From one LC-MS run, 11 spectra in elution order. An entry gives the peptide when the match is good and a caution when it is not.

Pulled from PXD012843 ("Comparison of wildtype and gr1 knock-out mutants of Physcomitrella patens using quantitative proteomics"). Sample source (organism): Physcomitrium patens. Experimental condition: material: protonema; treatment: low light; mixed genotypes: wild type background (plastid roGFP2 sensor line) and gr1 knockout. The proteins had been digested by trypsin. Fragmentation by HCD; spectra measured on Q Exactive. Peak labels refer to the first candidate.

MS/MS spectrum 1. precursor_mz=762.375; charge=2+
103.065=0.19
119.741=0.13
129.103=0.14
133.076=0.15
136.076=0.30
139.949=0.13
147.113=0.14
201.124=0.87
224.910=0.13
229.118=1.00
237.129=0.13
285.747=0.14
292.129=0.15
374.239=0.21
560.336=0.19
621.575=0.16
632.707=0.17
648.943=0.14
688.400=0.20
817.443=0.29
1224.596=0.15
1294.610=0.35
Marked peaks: 229.118 b2; 201.124 a2; 1294.610 y11; 136.076 Imm-Y; 817.443 y7; 374.239 y3; 688.400 y6; 560.336 y5; 292.129 YQ internal; 129.103 y1-H2O; 147.113 y1
Best hit: VEADYQEQSVNLK selected as M+1, 99%
Bonds covered: 6 of 12 | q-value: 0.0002 | Protein: Calcyclin-binding protein (LOC112281930, A0A7I4DH69) | Order not shown by the fragments: V1-E2, A3-Q6, S9-V10, N11-L12

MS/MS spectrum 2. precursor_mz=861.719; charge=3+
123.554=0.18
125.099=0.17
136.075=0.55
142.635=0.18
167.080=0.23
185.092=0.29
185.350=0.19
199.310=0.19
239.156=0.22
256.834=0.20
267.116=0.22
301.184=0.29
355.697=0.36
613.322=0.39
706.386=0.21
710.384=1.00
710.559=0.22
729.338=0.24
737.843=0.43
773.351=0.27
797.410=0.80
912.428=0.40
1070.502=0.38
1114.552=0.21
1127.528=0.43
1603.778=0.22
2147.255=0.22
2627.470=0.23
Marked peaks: 710.384 y8; 797.410 y9; 136.075 Imm-Y; 737.843 y16++; 1127.528 y13; 912.428 y10; 613.322 y7; 1070.502 y12; 355.697 y8++; 185.092 PS internal; 301.184 y3; 773.351 y17++; 729.338 y16-NH3++; 167.080 PS-H2O internal; 267.116 a2
Best hit: MYQGGAGGGEGAAPSYGGTDSPPSGAGPK selected as M+2, 90%
Bonds covered: 9 of 28 | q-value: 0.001 | Protein: Uncharacterized protein (LOC112284429, A9SNF1) | Order not shown by the fragments: M1-A12, P14-Y16, G18-T19, P23-A26, G27-K29

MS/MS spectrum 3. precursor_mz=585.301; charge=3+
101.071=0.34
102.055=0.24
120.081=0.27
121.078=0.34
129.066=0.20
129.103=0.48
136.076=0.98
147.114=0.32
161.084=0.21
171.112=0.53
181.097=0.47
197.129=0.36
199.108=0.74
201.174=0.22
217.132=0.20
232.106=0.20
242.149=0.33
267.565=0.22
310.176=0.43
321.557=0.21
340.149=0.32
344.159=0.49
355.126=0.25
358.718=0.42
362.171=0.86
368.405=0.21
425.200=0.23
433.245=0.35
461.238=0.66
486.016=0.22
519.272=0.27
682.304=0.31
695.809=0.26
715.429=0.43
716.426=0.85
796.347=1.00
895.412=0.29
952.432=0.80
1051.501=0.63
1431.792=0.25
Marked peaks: 796.347 y6; 136.076 Imm-Y; 362.171 PTY internal; 952.432 y8; 461.238 PTYV internal; 1051.501 y9; 344.159 PTY-H2O internal; 129.103 y1-H2O; 310.176 y2; 101.071 a2; 242.149 b3; 147.114 y1; 682.304 y5; 895.412 y7; 102.055 Imm-E; 425.200 y3; 129.066 b2
Best hit: GAIPTYVVGVNEQDYK selected as M+1, 99%
Bonds covered: 10 of 15 | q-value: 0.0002 | Order not shown by the fragments: G1-A2, P4-V7, E12-Q13

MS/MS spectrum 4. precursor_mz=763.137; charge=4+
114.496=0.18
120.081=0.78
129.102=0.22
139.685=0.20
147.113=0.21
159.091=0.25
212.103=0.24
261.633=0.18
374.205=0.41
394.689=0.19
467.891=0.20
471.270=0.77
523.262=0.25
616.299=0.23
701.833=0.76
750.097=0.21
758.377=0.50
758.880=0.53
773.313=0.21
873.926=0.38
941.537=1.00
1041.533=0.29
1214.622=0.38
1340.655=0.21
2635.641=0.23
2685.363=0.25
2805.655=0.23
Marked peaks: 941.537 y8; 120.081 Imm-F; 471.270 y8++; 701.833 b12++; 758.880 y14-NH3++; 758.377 b13++; 873.926 b15-NH3++; 1214.622 y11; 159.091 Imm-W; 523.262 b9++; 212.103 PN internal; 616.299 b10++; 129.102 y1-H2O; 147.113 y1
Best hit: VSHLTHQQNWGNLFTASGEPNEEVLLK selected as M+1, 90%
Bonds covered: 7 of 26 | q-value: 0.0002 | Protein: EF-hand domain-containing protein (LOC112279966, A0A2K1KT83) | Order not shown by the fragments: V1-N9, G11-N12, F14-A16, S17-E19, P20-L26

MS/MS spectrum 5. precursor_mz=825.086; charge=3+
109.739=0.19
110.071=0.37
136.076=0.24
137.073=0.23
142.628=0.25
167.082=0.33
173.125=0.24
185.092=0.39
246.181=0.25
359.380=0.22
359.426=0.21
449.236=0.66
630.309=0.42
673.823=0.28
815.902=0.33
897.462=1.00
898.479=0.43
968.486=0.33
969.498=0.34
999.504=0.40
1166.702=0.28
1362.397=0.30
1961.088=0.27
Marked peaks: 897.462 y9; 449.236 y9++; 630.309 b11++; 185.092 b2; 110.071 Imm-H; 969.498 y18-H2O++; 968.486 y10; 167.082 b2-H2O; 246.181 y2; 136.076 Imm-Y
Best hit: PSLYGAYQHIEFVAPPAEGAEVK, 60%

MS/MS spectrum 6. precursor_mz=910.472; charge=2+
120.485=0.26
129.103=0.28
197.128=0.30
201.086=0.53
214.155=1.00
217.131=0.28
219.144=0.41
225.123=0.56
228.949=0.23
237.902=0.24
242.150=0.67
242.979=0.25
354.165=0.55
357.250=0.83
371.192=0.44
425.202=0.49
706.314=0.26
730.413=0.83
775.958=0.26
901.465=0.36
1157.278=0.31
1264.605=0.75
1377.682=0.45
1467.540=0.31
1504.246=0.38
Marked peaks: 214.155 a2; 730.413 y6; 357.250 y3; 1264.605 y10; 242.150 b2; 225.123 b2-NH3; 354.165 b3-NH3; 201.086 EA internal; 425.202 b4-NH3; 371.192 b3; 129.103 y1-H2O
Best hit: QLEAINEQYPFEPLK selected as M+1, 90%
Bonds covered: 5 of 14 | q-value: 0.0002 | Protein: aspartate--tRNA ligase (LOC112274283, A0A7I4C6V1) | Order not shown by the fragments: Q1-L2, A4-I5, N6-Y9, P10-E12, P13-K15

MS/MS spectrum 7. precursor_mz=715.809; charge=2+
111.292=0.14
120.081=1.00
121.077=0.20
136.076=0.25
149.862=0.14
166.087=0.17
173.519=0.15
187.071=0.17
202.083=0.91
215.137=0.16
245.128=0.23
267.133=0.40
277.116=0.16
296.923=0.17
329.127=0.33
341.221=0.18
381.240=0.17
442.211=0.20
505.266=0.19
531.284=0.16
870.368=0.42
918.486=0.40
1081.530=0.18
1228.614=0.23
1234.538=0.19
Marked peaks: 120.081 Imm-F; 870.368 b9; 267.133 y2; 329.127 b3; 442.211 b4; 166.087 y1
Best hit: C(cam)PAINAGADFM(ox)TF, 90%
Bonds covered: 5 of 12 | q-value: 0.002 | Order not shown by the fragments: C1-A3, N5-D9, F10-M11

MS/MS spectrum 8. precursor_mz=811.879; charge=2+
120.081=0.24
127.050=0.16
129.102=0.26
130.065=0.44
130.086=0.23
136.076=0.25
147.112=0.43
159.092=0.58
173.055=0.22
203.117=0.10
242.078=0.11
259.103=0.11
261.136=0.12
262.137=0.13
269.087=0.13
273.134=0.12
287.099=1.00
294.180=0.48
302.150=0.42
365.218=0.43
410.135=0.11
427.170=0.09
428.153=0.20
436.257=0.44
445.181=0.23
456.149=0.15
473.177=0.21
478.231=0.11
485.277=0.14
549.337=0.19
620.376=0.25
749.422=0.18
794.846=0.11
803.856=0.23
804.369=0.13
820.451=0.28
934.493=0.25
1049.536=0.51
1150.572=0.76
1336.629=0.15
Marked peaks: 287.099 b3; 1150.572 y11; 159.092 Imm-W; 1049.536 y10; 294.180 y2; 436.257 y4; 365.218 y3; 147.112 y1; 820.451 y8; 129.102 y1-H2O; 620.376 y6; 934.493 y9; 120.081 Imm-F; 445.181 a4; 130.086 y1-NH3; 173.055 b2; 473.177 b4; 549.337 y5; 749.422 y7; 456.149 b4-NH3; 269.087 b3-H2O; 259.103 a3
Best hit: N(deam)GNWTDNAEALAAFK, 95%
Bonds covered: 13 of 14 | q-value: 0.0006 | Protein: Lipoxygenase (LOC112292817, A4ZFY7) | Order not shown by the fragments: N1-G2

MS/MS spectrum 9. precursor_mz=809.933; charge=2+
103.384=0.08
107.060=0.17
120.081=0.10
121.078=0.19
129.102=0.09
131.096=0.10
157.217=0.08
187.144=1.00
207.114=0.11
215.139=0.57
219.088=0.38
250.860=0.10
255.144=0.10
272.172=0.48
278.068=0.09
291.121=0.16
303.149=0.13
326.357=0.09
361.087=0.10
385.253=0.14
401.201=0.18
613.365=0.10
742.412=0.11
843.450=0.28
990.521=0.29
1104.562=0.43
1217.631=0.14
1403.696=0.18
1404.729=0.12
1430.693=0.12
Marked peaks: 187.144 a2; 215.139 b2; 272.172 y2; 1104.562 y9; 990.521 y8; 843.450 y7; 401.201 b4; 1403.696 y12; 385.253 y3; 1217.631 y10; 742.412 y6; 255.144 y2-NH3; 120.081 Imm-F; 613.365 y5
Best hit: TLADLNFTEEVIPR selected as M+1, 99%
Bonds covered: 9 of 13 | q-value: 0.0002 | Protein: Carbamoyl phosphate synthase arginine-specific large chain, chloroplastic (LOC112284962, A0A2K1L8J8) | Order not shown by the fragments: T1-L2, A3-D4, E10-V11, P13-R14

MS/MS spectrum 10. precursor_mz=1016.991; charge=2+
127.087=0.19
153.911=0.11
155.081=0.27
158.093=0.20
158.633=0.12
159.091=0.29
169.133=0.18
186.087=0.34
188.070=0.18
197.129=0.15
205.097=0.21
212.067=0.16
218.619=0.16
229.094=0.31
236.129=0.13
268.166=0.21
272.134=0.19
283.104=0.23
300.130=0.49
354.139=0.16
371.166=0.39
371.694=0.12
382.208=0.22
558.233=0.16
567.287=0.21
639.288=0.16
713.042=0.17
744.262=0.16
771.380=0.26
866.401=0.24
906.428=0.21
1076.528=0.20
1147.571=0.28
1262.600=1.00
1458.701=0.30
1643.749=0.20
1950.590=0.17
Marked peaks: 1262.600 b12; 300.130 ANN internal; 371.166 ANNA internal; 186.087 AN internal; 229.094 NN internal; 1458.701 b14; 159.091 Imm-W; 1147.571 b11; 155.081 b2; 771.380 y7; 382.208 PVAN internal; 567.287 PVANNA internal; 906.428 b18-NH3++; 205.097 y1; 268.166 b3; 158.093 AN-CO internal; 1076.528 b10; 127.087 a2; 169.133 PV-CO internal; 558.233 y5-NH3; 197.129 PV internal
Best hit: GPLENLSDHLADPVANNAW, 90%
Bonds covered: 7 of 18 | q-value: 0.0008 | Protein: Chlorophyll a-b binding protein, chloroplastic (LOC112290542, A9S6S7) | Order not shown by the fragments: G1-P2, E4-L10, P13-V14, A15-A18

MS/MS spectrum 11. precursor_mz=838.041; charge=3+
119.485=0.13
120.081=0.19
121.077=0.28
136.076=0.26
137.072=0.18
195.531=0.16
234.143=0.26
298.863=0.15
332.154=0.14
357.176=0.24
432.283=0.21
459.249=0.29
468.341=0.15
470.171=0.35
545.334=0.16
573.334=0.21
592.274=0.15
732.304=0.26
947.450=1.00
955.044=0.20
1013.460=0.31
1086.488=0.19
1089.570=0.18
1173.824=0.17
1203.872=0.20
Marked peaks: 947.450 y17++; 470.171 b5-H2O; 234.143 y2; 136.076 Imm-Y; 432.283 y4; 1089.570 y9
Best hit: N(deam)GPSMMPGGTEEAYHYIEDVVSK, 60%